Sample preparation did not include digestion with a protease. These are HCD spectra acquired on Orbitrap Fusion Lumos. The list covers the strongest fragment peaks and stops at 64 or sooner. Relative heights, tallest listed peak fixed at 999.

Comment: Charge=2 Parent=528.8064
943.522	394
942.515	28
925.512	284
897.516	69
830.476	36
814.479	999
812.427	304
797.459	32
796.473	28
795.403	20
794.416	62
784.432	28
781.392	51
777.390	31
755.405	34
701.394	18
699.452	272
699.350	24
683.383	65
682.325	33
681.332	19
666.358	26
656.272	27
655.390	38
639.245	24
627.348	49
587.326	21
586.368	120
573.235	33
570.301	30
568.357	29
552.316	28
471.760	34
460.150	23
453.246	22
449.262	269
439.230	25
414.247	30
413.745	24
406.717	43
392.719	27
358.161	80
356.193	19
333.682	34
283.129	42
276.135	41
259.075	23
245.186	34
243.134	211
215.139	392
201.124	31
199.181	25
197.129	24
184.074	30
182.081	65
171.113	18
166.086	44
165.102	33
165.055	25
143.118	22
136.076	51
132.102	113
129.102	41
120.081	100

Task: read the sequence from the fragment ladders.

In neutral form, the 2+ precursor at m/z 528.8064 has a mass of 1055.598 Da.

y-ion series, C-terminus onward, starting at 19.018 (water plus a proton):
y1 132.102: +113.084 = L/I
y2 245.186: +113.084 = L/I
y 586.368: +341.182 = residues left unassigned
y 699.452: +113.084 = L/I
y 814.479: +115.027 = D
y 943.522: +129.043 = E
Interval from the last y ion to the full peptide (MH+): 113.08 = L/I

b fragments, read from the N-terminus, starting with one proton (1.007):
b2 243.134: +242.127 = a mass that would fit E + L/I, or K + N
b3 358.161: +115.027 = D
b5 627.348: +269.187 = a mass that would fit L/I + R
b6 755.405: +128.057 = Q
b7 812.427: +57.022 = G
b8 925.512: +113.085 = L/I
Step from the final b ion to the whole peptide (MH+ - H2O): 113.08 = L/I

b 627.348 plus y 586.368 differs from the neutral mass plus two protons by 156.10 = R

The peptide in the match is LEDLRQGLL, at 1055.598 Da by calculation. The mass differences alone cannot distinguish L from I.

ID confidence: 99%
Peaks accounted for: 814.479 (y7), 943.522 (y8), 215.139 (a2), 812.427 (b7), 925.512 (b8), 699.452 (y6), 243.134 (b2), 586.368 (y5), 132.102 (y1), 358.161 (b3), 897.516 (a8), 794.416 (b7-H2O), 627.348 (b5), 406.717 (b7++), 755.405 (b6), 245.186 (y2), 797.459 (y7-NH3), 784.432 (a7), 796.473 (y7-H2O), 143.118 (internal GL-CO), 795.403 (b7-NH3), 171.113 (internal GL)
Further peaks fit a co-eluting peptide: QQVPVNQVF (2+), giving 166.086 (y1), 356.193 (b3), 453.246 (b4), 552.316 (b5), 666.358 (b6)